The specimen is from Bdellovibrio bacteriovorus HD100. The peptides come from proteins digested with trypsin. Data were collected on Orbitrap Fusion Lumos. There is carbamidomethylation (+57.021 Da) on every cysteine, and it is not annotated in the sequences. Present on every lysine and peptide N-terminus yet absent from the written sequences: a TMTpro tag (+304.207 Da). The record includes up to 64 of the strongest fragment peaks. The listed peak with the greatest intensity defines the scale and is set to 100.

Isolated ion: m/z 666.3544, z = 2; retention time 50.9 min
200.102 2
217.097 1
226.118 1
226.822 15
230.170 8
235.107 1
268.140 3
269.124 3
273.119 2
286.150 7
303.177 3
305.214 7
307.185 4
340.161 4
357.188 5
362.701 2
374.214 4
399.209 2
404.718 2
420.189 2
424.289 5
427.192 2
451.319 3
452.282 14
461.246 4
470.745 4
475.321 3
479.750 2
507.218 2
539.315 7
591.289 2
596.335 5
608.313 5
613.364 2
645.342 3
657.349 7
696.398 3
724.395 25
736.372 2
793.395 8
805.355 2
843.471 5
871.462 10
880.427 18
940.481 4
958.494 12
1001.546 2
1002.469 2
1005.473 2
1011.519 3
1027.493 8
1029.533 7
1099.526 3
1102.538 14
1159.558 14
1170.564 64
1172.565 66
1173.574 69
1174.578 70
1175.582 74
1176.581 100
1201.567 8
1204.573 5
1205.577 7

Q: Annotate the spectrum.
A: 303.177 -> y2; 374.214 -> y3; 461.246 -> y4; 608.313 -> y5; 736.372 -> y6; 793.395 -> y7; 880.427 -> y8; 452.282 -> b1; 539.315 -> b2; 596.335 -> b3; 724.395 -> b4; 871.462 -> b5; 958.494 -> b6; 1029.533 -> b7; 286.150 -> y2-NH3; 357.188 -> y3-NH3; 591.289 -> y5-NH3; 940.481 -> b6-H2O; 1011.519 -> b7-H2O; 424.289 -> a1; 696.398 -> a4; 843.471 -> a5; 657.349 -> precursor-H2O++; 273.119 -> internal SGQ; 420.189 -> internal SGQF; 305.214 -> cleaved tag

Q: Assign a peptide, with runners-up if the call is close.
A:
* FSGQFSAQR - 0.99

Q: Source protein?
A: DUF4286 domain-containing protein (Bd0698, Q6MPZ0), residues 87 to 95.

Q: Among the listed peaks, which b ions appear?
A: b1, b2, b3, b4, b5, b6 and b7.

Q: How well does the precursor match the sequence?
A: Referenced to the computed m/z of 666.3550, the error is -0.9 ppm.

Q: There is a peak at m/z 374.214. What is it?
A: Identity of m/z 374.214: y3 - the last 3 residues (AQR), charge 1+.